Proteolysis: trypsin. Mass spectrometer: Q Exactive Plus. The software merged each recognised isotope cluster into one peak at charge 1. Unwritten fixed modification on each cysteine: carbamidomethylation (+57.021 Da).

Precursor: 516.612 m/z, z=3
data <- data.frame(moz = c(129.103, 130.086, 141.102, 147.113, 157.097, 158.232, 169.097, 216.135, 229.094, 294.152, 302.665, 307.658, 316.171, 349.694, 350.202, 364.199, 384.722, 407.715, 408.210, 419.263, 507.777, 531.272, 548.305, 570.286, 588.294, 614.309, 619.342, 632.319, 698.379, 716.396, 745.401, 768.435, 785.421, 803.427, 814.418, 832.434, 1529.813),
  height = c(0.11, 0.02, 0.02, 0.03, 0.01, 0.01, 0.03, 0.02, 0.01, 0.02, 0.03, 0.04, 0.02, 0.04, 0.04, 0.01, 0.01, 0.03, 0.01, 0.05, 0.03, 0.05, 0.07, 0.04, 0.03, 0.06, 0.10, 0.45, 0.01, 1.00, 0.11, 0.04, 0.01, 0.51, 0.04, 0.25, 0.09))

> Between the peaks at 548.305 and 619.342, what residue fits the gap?
The residue mass of alanine (A) is 71.037, which matches the gap of 71.037.

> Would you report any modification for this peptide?
Yes, report oxidation on M1.

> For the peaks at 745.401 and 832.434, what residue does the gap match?
Spacing 87.033 -> serine (S), residue mass 87.032.

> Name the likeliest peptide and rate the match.
1) M(+15.99)RLNTLSPAEGSKK (near certain)

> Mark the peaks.
  147.113 y1+
  419.263 y4+
  548.305 y5+
  619.342 y6+
  716.396 y7+
  803.427 y8+
  531.272 b4+
  632.319 b5+
  745.401 b6+
  832.434 b7+
  129.103 y1-H2O+
  130.086 y1-NH3+
  698.379 y7-H2O+
  349.694 y7-H2O++
  785.421 y8-H2O+
  614.309 b5-H2O+
  307.658 b5-H2O++
  364.199 b6-H2O++
  768.435 b7-CH4SO+
  814.418 b7-H2O+
  407.715 b7-H2O++
  408.210 b7-NH3++
  141.102 int. PA-CO
  169.097 int. PA
  216.135 int. SK
  570.286 int. PAEGSK

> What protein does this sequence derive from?
Large ribosomal subunit protein uL15 (rplO, P66072), residues 1 to 14.

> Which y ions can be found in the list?
y1, y4, y5, y6, y7 and y8.

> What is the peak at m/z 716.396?
m/z 716.396 is labelled y7+, which refers to the last 7 residues (PAEGSKK), charge 1+.

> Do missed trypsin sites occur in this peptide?
Total missed: 2 (after R2 and K13).